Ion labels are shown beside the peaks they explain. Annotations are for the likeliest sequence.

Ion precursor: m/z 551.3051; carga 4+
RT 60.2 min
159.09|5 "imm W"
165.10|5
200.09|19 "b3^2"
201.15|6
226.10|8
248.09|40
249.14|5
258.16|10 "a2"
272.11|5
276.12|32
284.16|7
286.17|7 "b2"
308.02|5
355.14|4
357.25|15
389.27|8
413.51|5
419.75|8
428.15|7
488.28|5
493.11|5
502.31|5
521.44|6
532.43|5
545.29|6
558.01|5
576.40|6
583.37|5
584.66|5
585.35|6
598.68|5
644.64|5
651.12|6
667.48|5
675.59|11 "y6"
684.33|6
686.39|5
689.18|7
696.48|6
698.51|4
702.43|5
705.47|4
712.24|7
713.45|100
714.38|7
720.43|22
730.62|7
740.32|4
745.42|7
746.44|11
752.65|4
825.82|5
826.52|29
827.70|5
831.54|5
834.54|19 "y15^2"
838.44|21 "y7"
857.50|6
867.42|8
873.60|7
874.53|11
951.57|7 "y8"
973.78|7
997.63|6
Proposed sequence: VWIK(+8.01)PGAEQSFLYGNHVLK(+8.01) 45%
Neutral mass: 2201.191 Da

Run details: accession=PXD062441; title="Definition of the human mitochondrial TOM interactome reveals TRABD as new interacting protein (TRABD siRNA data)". The sample was sourced from Homo sapiens. Sample details: strain: HEK293 Flp-In T-REx; material: whole cell lysate; medium: SILAC DMEM high glucose with 10% dialyzed FBS; time: 72 h after siRNA transfection; silac mix: TRABD siRNA versus non-targeting siRNA. The proteins had been digested by trypsin. Data were collected with HCD fragmentation on Orbitrap Ascend. MS2 resolution: low (0.5 m/z tolerance).